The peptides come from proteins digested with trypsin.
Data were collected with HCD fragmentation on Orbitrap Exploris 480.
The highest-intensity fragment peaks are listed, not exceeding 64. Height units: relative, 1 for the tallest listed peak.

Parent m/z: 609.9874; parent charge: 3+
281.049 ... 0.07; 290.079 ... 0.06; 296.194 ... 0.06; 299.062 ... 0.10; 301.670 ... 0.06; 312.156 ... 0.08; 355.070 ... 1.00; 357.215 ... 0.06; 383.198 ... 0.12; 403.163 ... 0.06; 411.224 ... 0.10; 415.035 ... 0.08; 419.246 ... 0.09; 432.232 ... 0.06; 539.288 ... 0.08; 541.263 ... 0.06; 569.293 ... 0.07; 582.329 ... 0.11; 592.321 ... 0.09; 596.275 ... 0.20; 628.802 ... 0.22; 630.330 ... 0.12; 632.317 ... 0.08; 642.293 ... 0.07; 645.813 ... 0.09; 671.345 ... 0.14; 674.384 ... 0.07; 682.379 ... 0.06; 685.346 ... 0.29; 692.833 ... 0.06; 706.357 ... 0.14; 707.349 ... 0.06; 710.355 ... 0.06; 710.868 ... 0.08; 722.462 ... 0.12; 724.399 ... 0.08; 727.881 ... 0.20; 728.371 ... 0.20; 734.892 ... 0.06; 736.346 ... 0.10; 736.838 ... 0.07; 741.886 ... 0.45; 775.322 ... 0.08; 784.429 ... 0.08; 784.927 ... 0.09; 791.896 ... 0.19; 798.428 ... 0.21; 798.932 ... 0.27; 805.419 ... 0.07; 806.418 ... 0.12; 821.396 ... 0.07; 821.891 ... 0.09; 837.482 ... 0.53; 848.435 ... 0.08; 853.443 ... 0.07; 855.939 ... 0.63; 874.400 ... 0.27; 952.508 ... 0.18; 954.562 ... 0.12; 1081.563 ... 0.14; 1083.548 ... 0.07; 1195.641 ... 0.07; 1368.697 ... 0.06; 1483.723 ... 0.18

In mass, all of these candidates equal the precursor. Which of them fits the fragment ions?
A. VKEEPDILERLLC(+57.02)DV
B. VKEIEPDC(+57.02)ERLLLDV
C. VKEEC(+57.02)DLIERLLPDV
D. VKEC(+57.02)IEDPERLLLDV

D.

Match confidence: 99%
Ions assigned: y(8) 954.562, b(3) 357.215, b(5) 630.330, b(7) 874.400, b(10)++ 628.802, b(11)++ 685.346, b(12)++ 741.886, b(13)++ 798.428, b(14)++ 855.939, y(13)-H2O++ 791.896, internal EC(+57.02)I 403.163, internal PERLLL 722.462, b(13)++ 13C 798.932